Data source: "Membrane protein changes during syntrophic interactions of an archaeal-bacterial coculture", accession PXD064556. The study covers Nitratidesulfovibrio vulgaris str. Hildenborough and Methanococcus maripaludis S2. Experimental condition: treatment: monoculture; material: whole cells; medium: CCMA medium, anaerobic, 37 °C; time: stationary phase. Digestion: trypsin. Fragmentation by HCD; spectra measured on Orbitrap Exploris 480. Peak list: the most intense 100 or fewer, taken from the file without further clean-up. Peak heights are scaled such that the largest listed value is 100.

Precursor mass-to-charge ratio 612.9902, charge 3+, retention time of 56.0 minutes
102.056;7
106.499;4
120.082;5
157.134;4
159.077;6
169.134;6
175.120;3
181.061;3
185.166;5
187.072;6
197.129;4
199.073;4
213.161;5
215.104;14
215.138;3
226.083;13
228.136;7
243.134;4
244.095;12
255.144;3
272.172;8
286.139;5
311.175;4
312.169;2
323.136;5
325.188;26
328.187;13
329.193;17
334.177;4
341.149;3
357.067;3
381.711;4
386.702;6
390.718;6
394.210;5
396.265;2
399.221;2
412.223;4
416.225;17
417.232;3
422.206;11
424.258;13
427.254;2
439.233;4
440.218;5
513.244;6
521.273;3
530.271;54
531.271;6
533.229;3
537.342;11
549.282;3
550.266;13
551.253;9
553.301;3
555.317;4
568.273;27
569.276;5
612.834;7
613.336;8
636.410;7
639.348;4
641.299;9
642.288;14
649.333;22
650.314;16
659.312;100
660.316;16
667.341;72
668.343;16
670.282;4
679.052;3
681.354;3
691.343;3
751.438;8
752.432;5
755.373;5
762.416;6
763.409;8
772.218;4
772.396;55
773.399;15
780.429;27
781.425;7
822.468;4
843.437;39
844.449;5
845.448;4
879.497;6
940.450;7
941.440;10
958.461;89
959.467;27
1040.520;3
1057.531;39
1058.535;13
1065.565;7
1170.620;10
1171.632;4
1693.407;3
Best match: ENPVQVLVDALENSGPR 0.99
PTMs: none
Monoisotopic mass: 1835.9377 Da
Precursor error: +6.0 ppm
Share of listed intensity explained: 90%
Backbone bonds with an ion: 15 of 16
Protein: Small ribosomal subunit protein uS7 (rps7, Q6LXI3)
Taxon: Methanococcus maripaludis
Residues the ladder does not order: E1-N2
Identified fragments:
a1+	102.056
int. DA-CO	159.077
int. PV-CO	169.134
y1+	175.120
int. VL-CO	185.166
int. DA	187.072
int. PV	197.129
int. VL	213.161
int. VD	215.104
int. LE-CO	215.138
b2-H2O+	226.083
int. VQ	228.136
int. LE	243.134
b2+	244.095
y2-NH3+	255.144
y2+	272.172
int. VDA	286.139
int. NPV	311.175
y3-NH3+	312.169
b3-H2O+	323.136
int. PVQ	325.188
int. LVD	328.187
y3+	329.193
b3+	341.149
y7++	386.702
a4+	412.223
y4+	416.225
y4+ isotope	417.232
b4-H2O+	422.206
int. PVQV	424.258
int. VLVD	427.254
int. NPVQ	439.233
b4+	440.218
y5-NH3+	513.244
y5+	530.271
y5+ isotope	531.271
int. PVQVL	537.342
b5-H2O+	550.266
b5-NH3+	551.253
b5+	568.273
b5+ isotope	569.276
int. PVQVLV	636.410
a6+	639.348
y6-H2O+	641.299
y6-NH3+	642.288
b6-H2O+	649.333
b6-NH3+	650.314
y6+	659.312
y6+ isotope	660.316
b6+	667.341
b6+ isotope	668.343
a7+	752.432
y7-NH3+	755.373
b7-H2O+	762.416
b7-NH3+	763.409
y7+	772.396
y7+ isotope	773.399
b7+	780.429
b7+ isotope	781.425
y8+	843.437
b8+	879.497
y9-H2O+	940.450
y9-NH3+	941.440
y9+	958.461
y9+ isotope	959.467
y10-NH3+	1040.520
y10+	1057.531
y10+ isotope	1058.535
b10+	1065.565
y11+	1170.620
y11+ isotope	1171.632